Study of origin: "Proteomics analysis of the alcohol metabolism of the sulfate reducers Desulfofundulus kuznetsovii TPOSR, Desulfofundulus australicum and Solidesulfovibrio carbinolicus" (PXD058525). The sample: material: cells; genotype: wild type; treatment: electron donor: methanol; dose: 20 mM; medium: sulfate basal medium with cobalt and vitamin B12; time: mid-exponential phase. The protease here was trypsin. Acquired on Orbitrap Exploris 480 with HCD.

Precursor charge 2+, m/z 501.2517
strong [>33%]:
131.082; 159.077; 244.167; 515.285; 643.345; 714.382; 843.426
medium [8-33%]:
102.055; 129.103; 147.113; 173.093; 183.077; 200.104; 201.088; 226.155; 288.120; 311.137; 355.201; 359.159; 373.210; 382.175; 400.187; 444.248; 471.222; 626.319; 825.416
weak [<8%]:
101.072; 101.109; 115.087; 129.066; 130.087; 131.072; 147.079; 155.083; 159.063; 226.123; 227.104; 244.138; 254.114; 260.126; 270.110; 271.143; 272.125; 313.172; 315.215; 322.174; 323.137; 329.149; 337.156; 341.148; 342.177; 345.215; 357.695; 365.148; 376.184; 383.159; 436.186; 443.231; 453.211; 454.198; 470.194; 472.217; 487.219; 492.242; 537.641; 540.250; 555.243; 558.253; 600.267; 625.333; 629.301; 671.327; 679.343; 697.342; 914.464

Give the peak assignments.
147.113 y1 +K, 244.167 y2 +P, 373.210 y3 +E, 444.248 y4 +A, 515.285 y5 +A, 643.345 y6 +Q, 322.174 y6++, 714.382 y7 +A, 357.695 y7++, 843.426 y8 +E, 914.464 y9 +A, 159.077 b2 +SA, 288.120 b3 +E, 359.159 b4 +A, 487.219 b5 +Q, 558.253 b6 +A, 129.103 y1-H2O, 130.087 y1-NH3, 226.155 y2-H2O, 355.201 y3-H2O, 625.333 y6-H2O, 626.319 y6-NH3, 313.172 y6-H2O++, 825.416 y8-H2O, 270.110 b3-H2O, 341.148 b4-H2O, 470.194 b5-NH3, 131.082 a2, 260.126 a3, 492.242 precursor-H2O++, 173.093 internal-AE-CO, 183.077 internal-AE-H2O, 200.104 internal-AQ, 201.088 internal-AE, 227.104 internal-EP, 254.114 internal-AEA-H2O, 271.143 internal-AQA, 272.125 internal-AEA, 311.137 internal-EAQ-H2O, 329.149 internal-EAQ, 342.177 internal-AQAA, 400.187 internal-AEAQ, 101.072 imm(Q), 101.109 imm(K), 102.055 imm(E)

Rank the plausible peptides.
SAEAQAAEPK
Certainty: 0.99

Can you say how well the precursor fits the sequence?
The error is +6.3 ppm relative to the theoretical m/z of 501.2485.

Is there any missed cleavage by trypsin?
It has none.

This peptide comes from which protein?
DUF459 domain-containing protein (C3Y92_12300, A0A4P6HPF1, Solidesulfovibrio carbinolicus), residues 112 to 121.

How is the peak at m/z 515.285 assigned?
Assignment for m/z 515.285: y5, i.e. the last 5 residues (AAEPK), charge 1+.